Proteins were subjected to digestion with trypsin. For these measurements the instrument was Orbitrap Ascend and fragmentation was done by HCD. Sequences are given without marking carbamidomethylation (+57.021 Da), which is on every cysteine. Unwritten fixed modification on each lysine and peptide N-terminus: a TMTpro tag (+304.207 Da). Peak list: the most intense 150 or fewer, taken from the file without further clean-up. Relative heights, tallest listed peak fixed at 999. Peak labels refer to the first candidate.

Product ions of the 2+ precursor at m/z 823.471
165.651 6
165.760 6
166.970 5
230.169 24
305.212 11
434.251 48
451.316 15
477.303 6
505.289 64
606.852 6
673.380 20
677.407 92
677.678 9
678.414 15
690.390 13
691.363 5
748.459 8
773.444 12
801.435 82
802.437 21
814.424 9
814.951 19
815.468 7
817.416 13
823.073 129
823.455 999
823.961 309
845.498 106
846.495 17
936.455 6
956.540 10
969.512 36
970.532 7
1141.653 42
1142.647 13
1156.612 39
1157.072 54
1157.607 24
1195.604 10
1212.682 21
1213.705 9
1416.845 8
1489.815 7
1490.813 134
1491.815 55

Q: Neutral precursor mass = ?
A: That works out to 1644.927 Da: (m/z − 1.00728) × 2.

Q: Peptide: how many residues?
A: Peptide length = 10 residues.

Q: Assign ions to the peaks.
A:
451.316	y1 +K
677.407	y3 +PE
748.459	y4 +A
845.498	y5 +P
1141.653	y8 +PAQ
1212.682	y9 +A
606.852	y9^2
434.251	b1 +E
505.289	b2 +A
673.380	b4 +PA
801.435	b5 +Q
969.512	b7 +PA
1195.604	b9 +PE
956.540	y6-NH3
477.303	a2
773.444	a5
814.951	precursor-NH3^2
305.212	whole tag
678.414	y3 isotope
802.437	b5 isotope
846.495	y5 isotope
1142.647	y8 isotope

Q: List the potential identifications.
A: {"EAPAQPAPEK": "confident"}

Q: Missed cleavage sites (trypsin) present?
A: None.

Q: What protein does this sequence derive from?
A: Splicing factor 3A subunit 2 (SF3A2, Q15428, Homo sapiens), residues 92 to 101 (other genes whose proteins hold it: 1).